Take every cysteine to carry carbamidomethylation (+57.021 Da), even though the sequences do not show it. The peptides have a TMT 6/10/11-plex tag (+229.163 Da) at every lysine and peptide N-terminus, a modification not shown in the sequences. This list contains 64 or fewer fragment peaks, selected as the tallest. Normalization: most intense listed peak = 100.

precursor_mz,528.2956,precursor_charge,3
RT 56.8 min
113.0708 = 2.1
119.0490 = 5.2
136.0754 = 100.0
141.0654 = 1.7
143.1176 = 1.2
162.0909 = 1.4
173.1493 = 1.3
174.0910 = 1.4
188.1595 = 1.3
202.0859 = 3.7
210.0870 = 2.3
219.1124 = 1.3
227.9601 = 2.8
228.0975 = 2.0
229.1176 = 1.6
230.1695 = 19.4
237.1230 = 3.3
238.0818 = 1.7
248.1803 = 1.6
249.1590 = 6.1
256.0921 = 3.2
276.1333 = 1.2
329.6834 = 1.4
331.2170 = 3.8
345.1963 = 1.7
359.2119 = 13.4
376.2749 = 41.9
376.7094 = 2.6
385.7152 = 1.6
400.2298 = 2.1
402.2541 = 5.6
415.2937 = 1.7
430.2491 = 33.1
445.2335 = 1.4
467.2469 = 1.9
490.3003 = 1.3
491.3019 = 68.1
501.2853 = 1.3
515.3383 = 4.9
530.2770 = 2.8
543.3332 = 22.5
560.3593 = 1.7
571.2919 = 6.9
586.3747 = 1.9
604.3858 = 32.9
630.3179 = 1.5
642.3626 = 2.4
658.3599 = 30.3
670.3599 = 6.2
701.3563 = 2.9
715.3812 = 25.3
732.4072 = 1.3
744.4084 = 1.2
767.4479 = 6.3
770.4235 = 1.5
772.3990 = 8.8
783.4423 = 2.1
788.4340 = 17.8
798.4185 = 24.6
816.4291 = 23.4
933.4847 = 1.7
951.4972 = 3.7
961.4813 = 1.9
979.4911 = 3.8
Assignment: EAIDGTYIDK
Assignment confidence: very strong
PTMs: only the fixed ones
Calculated mass: 1581.8656 Da
Mass error: -0.4 ppm
Matched intensity: 83%
Bonds covered: 9 of 9
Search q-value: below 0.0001
Stretches of unproven order: none
Peak labels: {"136.0754": "Y immonium", "229.1176": "int ID", "230.1695": "cleaved tag", "331.2170": "a1", "359.2119": "b1", "376.2749": "y1", "402.2541": "a2", "430.2491": "b2", "491.3019": "y2", "515.3383": "a3", "543.3332": "b3", "586.3747": "y3-H2O", "604.3858": "y3", "658.3599": "b4", "715.3812": "b5", "767.4479": "y4", "788.4340": "a6", "798.4185": "b6-H2O", "816.4291": "b6", "951.4972": "a7", "961.4813": "b7-H2O", "979.4911": "b7"}

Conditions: The specimen is from Drosophila melanogaster. Sample conditions: material: embryos; time: 18-24 h after egg laying; extract: anti-HA immunoprecipitation; mixed conditions: BRWD3-HA IP and Oregon-R control IP, 3 replicates each. The proteins were cleaved with trypsin. Data were collected with HCD fragmentation on Orbitrap Fusion.